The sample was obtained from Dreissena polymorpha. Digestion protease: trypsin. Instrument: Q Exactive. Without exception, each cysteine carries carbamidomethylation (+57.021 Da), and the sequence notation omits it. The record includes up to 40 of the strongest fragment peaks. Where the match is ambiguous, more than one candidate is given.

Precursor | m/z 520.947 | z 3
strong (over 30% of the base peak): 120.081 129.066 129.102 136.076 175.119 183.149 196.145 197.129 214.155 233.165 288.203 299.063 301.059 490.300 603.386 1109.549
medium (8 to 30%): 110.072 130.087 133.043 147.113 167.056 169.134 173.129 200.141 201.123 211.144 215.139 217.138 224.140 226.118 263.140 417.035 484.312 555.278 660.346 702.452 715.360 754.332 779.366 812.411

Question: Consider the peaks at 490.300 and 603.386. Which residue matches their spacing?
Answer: Observed difference: 113.086. Matching residue: leucine or isoleucine (L/I). Residue mass: 113.084.

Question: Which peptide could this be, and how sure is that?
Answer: QIPLSCCVLTNKK 99%

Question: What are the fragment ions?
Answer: 147.113 [y1 +K] | 490.300 [y4 +TNK] | 603.386 [y5 +L] | 702.452 [y6 +V] | 1109.549 [y9 +SCC] | 555.278 [y9(2+)] | 660.346 [y11(2+) +PL] | 129.102 [y1-H2O] | 130.087 [y1-NH3] | 224.140 [b2-H2O] | 214.155 [a2] | 133.043 [immonium C(cam)]

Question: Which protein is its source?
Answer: Tetraspanin (DPMN_008974, A0A9D4S070), residues 174 to 186.

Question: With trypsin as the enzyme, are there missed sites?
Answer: 1, after K12.

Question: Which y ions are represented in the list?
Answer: y1, y4, y5, y6, y9 and y11.

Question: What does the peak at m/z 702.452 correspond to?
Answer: m/z 702.452 is assigned as y6, that is, the last 6 residues (VLTNKK), charge 1+.